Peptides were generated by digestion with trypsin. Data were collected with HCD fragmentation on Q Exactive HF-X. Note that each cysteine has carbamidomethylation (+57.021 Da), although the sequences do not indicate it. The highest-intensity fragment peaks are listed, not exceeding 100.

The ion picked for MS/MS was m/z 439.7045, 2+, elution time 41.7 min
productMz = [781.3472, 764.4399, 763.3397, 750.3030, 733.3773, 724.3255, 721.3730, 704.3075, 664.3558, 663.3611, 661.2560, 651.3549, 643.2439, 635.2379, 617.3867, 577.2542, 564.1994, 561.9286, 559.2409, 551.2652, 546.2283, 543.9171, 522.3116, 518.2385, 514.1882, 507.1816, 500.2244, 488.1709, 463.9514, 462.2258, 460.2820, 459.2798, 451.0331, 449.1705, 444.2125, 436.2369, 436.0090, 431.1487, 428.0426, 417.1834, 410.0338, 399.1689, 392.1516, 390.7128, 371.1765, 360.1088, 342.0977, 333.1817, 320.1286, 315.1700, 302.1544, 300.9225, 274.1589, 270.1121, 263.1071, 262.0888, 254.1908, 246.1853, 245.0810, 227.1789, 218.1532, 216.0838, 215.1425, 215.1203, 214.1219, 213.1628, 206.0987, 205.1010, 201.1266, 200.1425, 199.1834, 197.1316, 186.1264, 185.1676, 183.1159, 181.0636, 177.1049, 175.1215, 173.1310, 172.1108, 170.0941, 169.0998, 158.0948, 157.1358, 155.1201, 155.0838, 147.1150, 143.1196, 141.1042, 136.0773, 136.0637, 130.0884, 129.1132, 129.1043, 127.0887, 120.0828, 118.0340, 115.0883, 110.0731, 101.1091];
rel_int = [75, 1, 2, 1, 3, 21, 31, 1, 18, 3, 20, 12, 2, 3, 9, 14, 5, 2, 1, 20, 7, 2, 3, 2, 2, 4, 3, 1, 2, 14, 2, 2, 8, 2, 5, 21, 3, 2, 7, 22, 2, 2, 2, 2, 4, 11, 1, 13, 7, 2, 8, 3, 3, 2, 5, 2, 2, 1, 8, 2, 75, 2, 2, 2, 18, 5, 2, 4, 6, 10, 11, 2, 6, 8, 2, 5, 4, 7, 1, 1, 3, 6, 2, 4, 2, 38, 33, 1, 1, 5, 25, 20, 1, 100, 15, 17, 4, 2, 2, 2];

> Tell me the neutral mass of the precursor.
Result 877.394 Da; calc: (m/z − 1.00728) × 2.

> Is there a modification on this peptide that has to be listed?
No.

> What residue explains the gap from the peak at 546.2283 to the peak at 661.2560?
Difference 115.0277, in line with aspartate (D) (residue mass 115.0269).

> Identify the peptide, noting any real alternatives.
PGFDEDAK (confidence 0.99)

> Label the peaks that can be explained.
147.1150: y1 | 218.1532: y2 | 333.1817: y3 | 462.2258: y4 | 577.2542: y5 | 724.3255: y6 | 781.3472: y7 | 155.0838: b2 | 302.1544: b3 | 417.1834: b4 | 546.2283: b5 | 661.2560: b6 | 129.1043: y1-H2O | 130.0884: y1-NH3 | 200.1425: y2-H2O | 201.1266: y2-NH3 | 315.1700: y3-H2O | 444.2125: y4-H2O | 559.2409: y5-H2O | 763.3397: y7-H2O | 399.1689: b4-H2O | 643.2439: b6-H2O | 127.0887: a2 | 274.1589: a3 | 177.1049: GF-CO internal | 205.1010: GF internal | 245.0810: DE internal | 263.1071: FD internal | 320.1286: GFD internal | 342.0977: DED-H2O internal | 360.1088: DED internal | 392.1516: FDE internal | 431.1487: DEDA internal | 449.1705: GFDE internal | 507.1816: FDED internal | 101.1091: K immonium | 120.0828: F immonium